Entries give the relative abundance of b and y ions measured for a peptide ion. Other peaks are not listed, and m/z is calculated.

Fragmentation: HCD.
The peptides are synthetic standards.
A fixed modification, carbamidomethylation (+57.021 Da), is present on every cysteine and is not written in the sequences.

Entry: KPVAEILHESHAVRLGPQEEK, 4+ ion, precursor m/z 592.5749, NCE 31
147.113 218 y1
226.155 82 b2
276.155 167 y2
325.223 43 b3
405.198 51 y3
444.769 46 b8²⁺
525.303 42 b5
539.609 235 y14³⁺
563.814 61 y10²⁺
577.304 53 y15³⁺
614.999 48 y16³⁺
621.336 43 b11²⁺
632.344 98 y11²⁺
638.387 47 b6
675.860 253 y12²⁺
681.692 239 y18³⁺
687.331 59 y6
698.048 128 b19³⁺
714.715 268 y19³⁺
740.381 301 y13²⁺
741.062 67 b20³⁺
747.066 999 y20³⁺
751.471 46 b7
800.415 72 y7
808.911 235 y14²⁺
865.453 99 y15²⁺
921.995 51 y16²⁺
986.516 58 y17²⁺
1022.035 187 y18²⁺
1071.569 52 y19²⁺

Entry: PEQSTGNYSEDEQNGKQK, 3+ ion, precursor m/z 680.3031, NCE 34
147.113 200 y1
227.103 999 b2
275.171 210 y2
351.698 30 y6²⁺
355.161 686 b3
403.266 84 y3
416.220 67 y7²⁺
442.193 173 b4
460.288 298 y4
473.733 138 y8²⁺
538.254 95 y9²⁺
543.241 102 b5
574.331 484 y5
581.770 234 y10²⁺
600.262 110 b6
663.302 221 y11²⁺
702.389 287 y6
714.305 642 b7
720.323 78 y12²⁺
748.834 348 y13²⁺
799.358 303 y14²⁺
831.432 349 y7
842.874 552 y15²⁺
877.369 202 b8
906.903 252 y16²⁺
946.459 631 y8
964.401 63 b9
971.425 242 y17²⁺
1075.501 467 y9
1093.443 39 b10
1162.533 562 y10
1208.470 105 b11
1325.597 125 y11
1496.661 63 y13

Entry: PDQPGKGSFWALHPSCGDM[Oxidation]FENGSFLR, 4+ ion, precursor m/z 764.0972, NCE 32
175.119 209 y1
213.087 175 b2
288.203 88 y2
341.146 374 b3
347.188 11 y6²⁺
384.188 18 b8²⁺
435.271 134 y3
438.198 13 b4
485.243 39 y8²⁺
495.220 26 b5
522.303 154 y4
550.762 38 b10²⁺
558.761 17 y9²⁺
579.325 507 y5
586.280 44 b11²⁺
623.315 48 b6
642.822 30 b12²⁺
646.625 279 b18³⁺
680.336 34 b7
693.368 999 y6
695.637 102 b19³⁺
711.352 125 b13²⁺
713.984 64 y18³⁺
803.394 22 b15²⁺
816.843 39 y14²⁺
822.410 433 y7
883.409 30 b16²⁺
914.437 35 b9
969.434 503 b18²⁺
1042.951 171 b19²⁺
1116.514 37 y9
1171.553 32 b11
1284.637 67 b12
1421.696 71 b13

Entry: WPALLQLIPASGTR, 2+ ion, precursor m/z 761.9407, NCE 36
175.119 86 y1
276.167 7 y2
284.139 131 b2
333.188 30 y3
355.176 464 b3
420.220 29 y4
468.261 94 b4
491.257 34 y5
581.345 39 b5
588.310 999 y6
668.901 25 y13²⁺
701.394 454 y7
709.403 33 b6
814.478 575 y8
822.487 20 b7
935.571 7 b8
942.537 763 y9
1055.621 711 y10
1168.705 339 y11
1239.742 330 y12
1336.795 188 y13

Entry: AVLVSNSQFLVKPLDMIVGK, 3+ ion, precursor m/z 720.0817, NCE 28
147.113 18 y1
171.113 331 b2
204.134 48 y2
284.197 369 b3
303.203 53 y3
383.265 68 b4
436.749 13 y8²⁺
470.297 15 b5
500.797 20 y9²⁺
547.327 33 y5
744.436 23 y13²⁺
787.952 61 y14²⁺
844.974 150 y15²⁺
872.491 79 y8
888.490 999 y16²⁺
938.024 559 y17²⁺
994.566 473 y18²⁺
1000.586 59 y9
1099.654 28 y10
1212.738 21 y11

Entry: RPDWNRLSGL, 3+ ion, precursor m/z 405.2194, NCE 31
132.102 999 y1
189.123 279 y2
254.161 209 b2
369.188 581 b3
413.209 479 b6²⁺
513.267 279 b8²⁺
541.778 464 b9²⁺
555.267 135 b4
659.383 236 y6

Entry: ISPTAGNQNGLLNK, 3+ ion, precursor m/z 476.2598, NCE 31
147.113 351 y1
201.123 591 b2
261.156 941 y2
374.240 918 y3
470.261 39 b5
487.324 187 y4
527.282 63 b6
544.345 999 y5
658.388 639 y6
786.447 113 y7
900.490 60 y8
957.511 111 y9
1028.548 84 y10